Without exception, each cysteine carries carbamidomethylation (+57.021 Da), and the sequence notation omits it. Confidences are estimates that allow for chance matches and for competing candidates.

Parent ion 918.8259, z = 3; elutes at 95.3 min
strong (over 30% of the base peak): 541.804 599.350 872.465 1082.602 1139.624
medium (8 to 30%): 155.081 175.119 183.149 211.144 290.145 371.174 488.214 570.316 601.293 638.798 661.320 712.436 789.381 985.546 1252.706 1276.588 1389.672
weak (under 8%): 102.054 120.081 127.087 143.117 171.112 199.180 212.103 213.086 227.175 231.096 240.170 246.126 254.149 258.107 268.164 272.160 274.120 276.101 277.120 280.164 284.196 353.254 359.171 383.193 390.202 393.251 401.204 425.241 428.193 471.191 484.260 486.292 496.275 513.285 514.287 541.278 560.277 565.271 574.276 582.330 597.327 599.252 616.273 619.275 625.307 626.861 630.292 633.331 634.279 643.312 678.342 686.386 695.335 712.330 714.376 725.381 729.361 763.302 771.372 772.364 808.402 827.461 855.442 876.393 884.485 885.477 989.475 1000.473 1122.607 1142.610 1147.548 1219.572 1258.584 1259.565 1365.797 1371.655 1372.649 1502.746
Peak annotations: 175.119 [y1 +R] | 290.145 [y2 +D] | 599.350 [y5 +PLV] | 712.436 [y6 +L] | 872.465 [y7 +C] | 985.546 [y8 +I] | 1082.602 [y9 +P] | 541.804 [y9++] | 1139.624 [y10 +G] | 570.316 [y10++] | 1252.706 [y11 +L] | 626.861 [y11++] | 1365.797 [y12 +L] | 171.112 [b2 +GL] | 272.160 [b3 +T] | 401.204 [b4 +E] | 514.287 [b5 +L] | 661.320 [b6 +M(+15.99)] | 789.381 [b7 +Q] | 1000.473 [b9 +PN] | 1147.548 [b10 +F] | 1276.588 [b11 +E] | 1389.672 [b12 +L] | 1502.746 [b13 +L] | 582.330 [y5-NH3] | 855.442 [y7-NH3] | 1122.607 [y10-NH3] | 254.149 [b3-H2O] | 383.193 [b4-H2O] | 496.275 [b5-H2O] | 597.327 [b6-CH4SO] | 643.312 [b6-H2O] | 725.381 [b7-CH4SO] | 771.372 [b7-H2O] | 1258.584 [b11-H2O] | 1259.565 [b11-NH3] | 1371.655 [b12-H2O] | 1372.649 [b12-NH3] | 143.117 [a2] | 486.292 [a5] | 633.331 [a6] | 127.087 [GP-CO internal] | 155.081 [GP internal] | 183.149 [PI-CO internal] | 199.180 [LL-CO internal] | 211.144 [PI internal] | 212.103 [PN internal] | 213.086 [TE-H2O internal] | 227.175 [LL internal] | 231.096 [TE internal] | 246.126 [IC-CO internal] | 268.164 [LGP internal] | 274.120 [IC internal] | 276.101 [M(+15.99)Q internal] | 277.120 [FE internal] | 284.196 [LLG internal] | 359.171 [PNF internal] | 371.174 [PIC internal] | 390.202 [FEL internal] | 425.241 [PLVD internal] | 428.193 [GPIC internal] | 484.260 [PICL internal] | 488.214 [PNFE internal] | 601.293 [PNFEL internal] | 102.054 [imm E] | 120.081 [imm F]
Best hit: GLTELM(+15.99)QPNFELLLGPICLPLVDR (99%)
Elemental formula: C124H204N30O36S2; Calculated monoisotopic mass: 2753.4496 Da; Error: +2.3 ppm; Source protein: Mitogen-activated protein kinase kinase kinase 5 (MAP3K5, Q99683); Observed mass: 2753.456 Da

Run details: The material is from Homo sapiens. Recorded for this sample: tag: FLAG. The digestion used trypsin. Fragmentation mode: HCD.